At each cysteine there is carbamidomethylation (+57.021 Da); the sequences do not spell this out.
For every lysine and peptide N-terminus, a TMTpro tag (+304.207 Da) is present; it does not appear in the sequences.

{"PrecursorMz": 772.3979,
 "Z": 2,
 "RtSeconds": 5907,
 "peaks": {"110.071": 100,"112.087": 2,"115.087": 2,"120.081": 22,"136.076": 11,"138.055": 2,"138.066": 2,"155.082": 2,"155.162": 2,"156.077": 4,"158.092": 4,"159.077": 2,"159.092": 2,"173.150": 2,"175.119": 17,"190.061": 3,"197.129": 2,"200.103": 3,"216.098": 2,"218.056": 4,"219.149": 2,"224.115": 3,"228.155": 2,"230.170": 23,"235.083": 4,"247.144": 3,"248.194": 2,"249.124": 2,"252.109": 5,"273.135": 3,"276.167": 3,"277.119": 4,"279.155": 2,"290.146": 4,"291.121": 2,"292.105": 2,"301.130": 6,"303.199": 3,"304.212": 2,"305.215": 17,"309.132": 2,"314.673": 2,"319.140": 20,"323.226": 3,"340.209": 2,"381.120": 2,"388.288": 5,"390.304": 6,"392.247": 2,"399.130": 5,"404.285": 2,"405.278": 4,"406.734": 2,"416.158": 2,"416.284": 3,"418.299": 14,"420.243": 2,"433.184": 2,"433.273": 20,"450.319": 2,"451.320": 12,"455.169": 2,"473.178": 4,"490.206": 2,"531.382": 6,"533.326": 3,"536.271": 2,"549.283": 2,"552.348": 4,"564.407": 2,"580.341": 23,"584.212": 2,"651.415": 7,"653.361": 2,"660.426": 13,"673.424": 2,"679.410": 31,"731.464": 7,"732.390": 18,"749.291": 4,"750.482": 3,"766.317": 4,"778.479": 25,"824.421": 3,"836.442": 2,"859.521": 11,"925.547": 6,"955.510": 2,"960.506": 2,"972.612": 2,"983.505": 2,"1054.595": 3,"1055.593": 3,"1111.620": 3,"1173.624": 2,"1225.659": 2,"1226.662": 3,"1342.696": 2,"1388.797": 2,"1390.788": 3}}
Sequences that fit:
1) QFVVFEGNHY | 0.99
Mods: only the fixed ones
Monoisotopic mass: 1542.7792 Da
Mass error: +1.3 ppm
Share of listed intensity explained: 57%
Backbone bonds with an ion: 8 of 9
Protein's organism: Homo sapiens
Order not shown by the fragments: H9-Y10
Assigned peaks: y2 at 319.140; y3 at 433.184; y4 at 490.206; y6 at 766.317; b1 at 433.273; b2 at 580.341; b3 at 679.410; b4 at 778.479; b5 at 925.547; b6 at 1054.595; b7 at 1111.620; b8 at 1225.659; y2-H2O at 301.130; y3-NH3 at 416.158; y4-NH3 at 473.178; y6-NH3 at 749.291; a1 at 405.278; a2 at 552.348; a3 at 651.415; a4 at 750.482; int(FV-CO) at 219.149; int(NH-CO) at 224.115; int(FV) at 247.144; int(FE-CO) at 249.124; int(NH) at 252.109; int(FE) at 277.119; int(GNH) at 309.132; imm(H) at 110.071; imm(F) at 120.081; imm(Y) at 136.076; tag ion at 305.215; b6 iso1 at 1055.593; b8 iso1 at 1226.662

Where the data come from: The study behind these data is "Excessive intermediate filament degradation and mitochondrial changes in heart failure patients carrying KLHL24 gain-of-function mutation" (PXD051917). The sample material stems from Homo sapiens. The protease here was trypsin. Instrument used: Orbitrap Exploris 480. Fragmentation used: HCD.